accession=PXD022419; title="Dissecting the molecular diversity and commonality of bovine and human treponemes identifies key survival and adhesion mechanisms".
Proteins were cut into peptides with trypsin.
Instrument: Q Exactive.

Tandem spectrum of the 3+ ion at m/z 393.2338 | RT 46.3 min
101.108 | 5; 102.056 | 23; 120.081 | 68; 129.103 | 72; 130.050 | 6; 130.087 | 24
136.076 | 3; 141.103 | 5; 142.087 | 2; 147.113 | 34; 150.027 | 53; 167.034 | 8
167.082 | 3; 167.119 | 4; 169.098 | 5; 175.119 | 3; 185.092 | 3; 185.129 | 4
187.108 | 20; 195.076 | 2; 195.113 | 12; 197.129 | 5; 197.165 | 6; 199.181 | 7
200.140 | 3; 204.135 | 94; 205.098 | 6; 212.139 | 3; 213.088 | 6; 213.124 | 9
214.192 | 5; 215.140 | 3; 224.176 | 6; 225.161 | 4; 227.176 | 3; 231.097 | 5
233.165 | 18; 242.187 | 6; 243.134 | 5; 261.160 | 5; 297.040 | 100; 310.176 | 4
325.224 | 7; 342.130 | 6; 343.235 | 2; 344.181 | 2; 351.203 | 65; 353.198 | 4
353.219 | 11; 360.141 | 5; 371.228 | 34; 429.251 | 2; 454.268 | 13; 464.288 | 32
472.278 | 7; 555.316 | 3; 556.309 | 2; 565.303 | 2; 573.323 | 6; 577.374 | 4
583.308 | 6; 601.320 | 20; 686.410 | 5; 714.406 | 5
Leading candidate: KLETEILFGK
Conf.: 99%
Other possibilities: none found
Modifications: none
Calculated mass: 1176.6754 Da
Intensity explained: 71%
Cleavages seen: 8 of 9
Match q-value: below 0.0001
Protein match: Protein RecA (recA, A0A0B7H0C5)
Observed mass: 1176.680 Da
Fragment ions:
- 147.113: y1
- 204.135: y2
- 351.203: y3
- 464.288: y4
- 577.374: y5
- 242.187: b2
- 371.228: b3
- 472.278: b4
- 601.320: b5
- 714.406: b6
- 129.103: y1-H2O
- 130.087: y1-NH3
- 187.108: y2-NH3
- 224.176: b2-H2O
- 225.161: b2-NH3
- 353.219: b3-H2O
- 454.268: b4-H2O
- 583.308: b5-H2O
- 101.108: a1
- 214.192: a2
- 343.235: a3
- 573.323: a5
- 686.410: a6
- 199.181: int IL-CO
- 205.098: int FG
- 213.088: int ET-H2O
- 215.140: int LE-CO
- 227.176: int IL
- 231.097: int ET
- 233.165: int LF-CO
- 243.134: int LE
- 261.160: int LF
- 342.130: int ETE-H2O
- 344.181: int LET
- 360.141: int ETE
- 102.056: imm E
- 120.081: imm F